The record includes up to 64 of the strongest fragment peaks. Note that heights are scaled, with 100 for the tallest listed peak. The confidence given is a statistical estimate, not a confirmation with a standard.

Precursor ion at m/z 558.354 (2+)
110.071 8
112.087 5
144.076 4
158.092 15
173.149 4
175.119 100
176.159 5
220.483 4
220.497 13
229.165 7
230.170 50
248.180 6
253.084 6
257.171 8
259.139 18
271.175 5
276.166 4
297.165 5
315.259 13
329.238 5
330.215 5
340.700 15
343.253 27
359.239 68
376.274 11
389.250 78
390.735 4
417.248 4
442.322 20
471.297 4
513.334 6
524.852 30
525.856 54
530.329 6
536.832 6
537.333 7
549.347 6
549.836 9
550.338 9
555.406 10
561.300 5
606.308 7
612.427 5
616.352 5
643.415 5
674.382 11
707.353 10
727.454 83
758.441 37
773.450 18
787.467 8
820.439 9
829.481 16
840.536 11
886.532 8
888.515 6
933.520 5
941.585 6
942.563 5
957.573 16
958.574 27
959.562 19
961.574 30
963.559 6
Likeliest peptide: [TMT6plex]-LVLGDITR, secure
Molecular formula: C47[13C]4H91N12[15N]O14
Intensity explained: 49%
Cleavages seen: 7 of 7
Observed mass: 1114.693 Da
Order not shown by the fragments: none
Identified fragments: 175.12 y1, 727.45 b5, 389.25 y3, 230.17 whole tag, 343.25 b1, 442.32 b2, 773.45 y7, 259.14 y2-NH3, 158.09 y1-NH3, 315.26 a1, 840.54 b6, 674.38 y6, 555.41 b3, 550.34 precursor-NH3++ isotope, 549.84 precursor-NH3++, 549.35 precursor-H2O++, 941.59 b7, 112.09 imm(R-NH3), 612.43 b4, 561.30 y5, 276.17 y2

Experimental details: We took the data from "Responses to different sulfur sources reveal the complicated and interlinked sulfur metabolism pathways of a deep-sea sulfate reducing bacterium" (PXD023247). Derived from Oceanidesulfovibrio marinus. Sample conditions: run type: fraction series; strain: CS1; material: cells. The digestion used trypsin. The instrument was Q Exactive Plus, and the fragmentation method was HCD.